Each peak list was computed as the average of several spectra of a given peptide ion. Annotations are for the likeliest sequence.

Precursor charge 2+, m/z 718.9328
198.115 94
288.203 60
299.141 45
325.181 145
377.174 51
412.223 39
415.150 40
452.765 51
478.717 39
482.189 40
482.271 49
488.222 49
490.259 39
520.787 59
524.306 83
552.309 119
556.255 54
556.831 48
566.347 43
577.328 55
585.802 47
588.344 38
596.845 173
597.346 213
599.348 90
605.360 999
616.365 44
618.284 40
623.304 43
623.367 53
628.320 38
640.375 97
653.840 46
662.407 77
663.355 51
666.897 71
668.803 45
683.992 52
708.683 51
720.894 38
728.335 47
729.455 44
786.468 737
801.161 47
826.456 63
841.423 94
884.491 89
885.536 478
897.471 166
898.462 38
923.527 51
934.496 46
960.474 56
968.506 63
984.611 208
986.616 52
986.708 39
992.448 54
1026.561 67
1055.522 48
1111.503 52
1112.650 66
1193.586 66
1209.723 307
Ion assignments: 288.203 [y2], 325.181 [b3], 524.306 [a5], 552.309 [b5], 556.831 [y10 2+], 596.845 [y11-NH3 2+], 597.346 [y11-NH3 2+ iso1], 599.348 [y5-NH3], 605.360 [y11 2+], 616.365 [y5], 729.455 [y6], 786.468 [y7], 885.536 [y8], 984.611 [y9], 1112.650 [y10], 1209.723 [y11]
Best match: NLPQVVGIQSLLR
Estimated probability: 99%
Next best: none in contention
Calculated monoisotopic mass: 1435.8511 Da
Share of listed intensity explained: 59%
Backbone bonds with an ion: 8 of 12

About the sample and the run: The origin of the sample is Zea mays. Dissociation method: CID.